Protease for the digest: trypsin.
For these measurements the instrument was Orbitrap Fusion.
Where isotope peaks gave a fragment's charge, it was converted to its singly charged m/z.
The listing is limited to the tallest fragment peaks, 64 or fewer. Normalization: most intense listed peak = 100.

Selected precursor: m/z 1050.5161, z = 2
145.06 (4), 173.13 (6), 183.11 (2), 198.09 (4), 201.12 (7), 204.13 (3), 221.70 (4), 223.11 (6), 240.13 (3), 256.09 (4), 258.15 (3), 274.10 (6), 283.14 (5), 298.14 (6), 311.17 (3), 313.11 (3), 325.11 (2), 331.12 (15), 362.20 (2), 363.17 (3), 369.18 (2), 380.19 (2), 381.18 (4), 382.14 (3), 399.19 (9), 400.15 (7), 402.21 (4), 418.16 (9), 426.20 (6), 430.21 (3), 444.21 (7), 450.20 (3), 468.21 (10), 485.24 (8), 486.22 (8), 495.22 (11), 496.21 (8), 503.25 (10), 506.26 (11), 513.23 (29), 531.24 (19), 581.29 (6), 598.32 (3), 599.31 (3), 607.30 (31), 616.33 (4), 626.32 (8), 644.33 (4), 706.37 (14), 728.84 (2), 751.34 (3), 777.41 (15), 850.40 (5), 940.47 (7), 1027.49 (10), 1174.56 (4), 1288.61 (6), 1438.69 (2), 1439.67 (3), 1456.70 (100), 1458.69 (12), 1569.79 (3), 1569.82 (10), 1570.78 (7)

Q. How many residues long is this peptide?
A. The peptide has 22 residues.

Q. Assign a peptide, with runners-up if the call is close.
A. GSADSILPANFSYAVTGSGTGK (secure, 99%)

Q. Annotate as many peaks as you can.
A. 204.13: y2; 362.20: y4; 506.26: y6; 607.30: y7; 706.37: y8; 777.41: y9; 940.47: y10; 1027.49: y11; 1288.61: y13; 1456.70: y15; 1569.79: y16; 145.06: b2; 331.12: b4; 418.16: b5; 531.24: b6; 644.33: b7; 1438.69: y15-H2O; 1439.67: y15-NH3; 198.09: b3-H2O; 313.11: b4-H2O; 400.15: b5-H2O; 513.23: b6-H2O; 626.32: b7-H2O; 503.25: a6; 616.33: a7; 173.13: int SI-CO; 183.11: int SI-H2O; 201.12: int SI; 240.13: int VTG-H2O; 256.09: int SAD-H2O; 258.15: int VTG; 274.10: int SAD; 283.14: int PAN; 430.21: int PANF

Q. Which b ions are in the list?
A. b2, b4, b5, b6 and b7.

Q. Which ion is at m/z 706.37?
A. m/z 706.37 is due to y8, that is, the last 8 residues (VTGSGTGK), charge 1+.